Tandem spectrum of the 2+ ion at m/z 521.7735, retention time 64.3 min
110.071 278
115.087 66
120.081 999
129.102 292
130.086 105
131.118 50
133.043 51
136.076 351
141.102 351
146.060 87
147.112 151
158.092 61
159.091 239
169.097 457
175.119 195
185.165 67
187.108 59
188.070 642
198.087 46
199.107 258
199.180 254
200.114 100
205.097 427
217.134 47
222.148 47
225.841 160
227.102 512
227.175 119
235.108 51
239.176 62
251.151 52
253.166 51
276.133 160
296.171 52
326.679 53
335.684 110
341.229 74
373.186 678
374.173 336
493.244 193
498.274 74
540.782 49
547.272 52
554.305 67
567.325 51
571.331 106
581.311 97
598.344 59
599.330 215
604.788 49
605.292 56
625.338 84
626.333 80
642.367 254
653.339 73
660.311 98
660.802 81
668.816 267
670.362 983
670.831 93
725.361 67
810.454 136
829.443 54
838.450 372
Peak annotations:
y_1 205.097
y_2 276.133
y_3 373.186
b_1 200.114
b_4 498.274
b_5 599.330
b_6 670.362
b_6++ 335.684
b_8 838.450
b_2-NH3 296.171
b_5-H2O 581.311
b_6-NH3 653.339
b_6-H2O++ 326.679
a_5 571.331
a_6 642.367
a_8 810.454
imm W 159.091
Proposed peptide: [Carbamyl]-RLANTAPAW, probability 70%

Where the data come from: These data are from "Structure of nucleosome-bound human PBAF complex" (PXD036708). The sample was sourced from Homo sapiens. Digestion protease: trypsin. MS2 spectra: HCD, acquired on Q Exactive.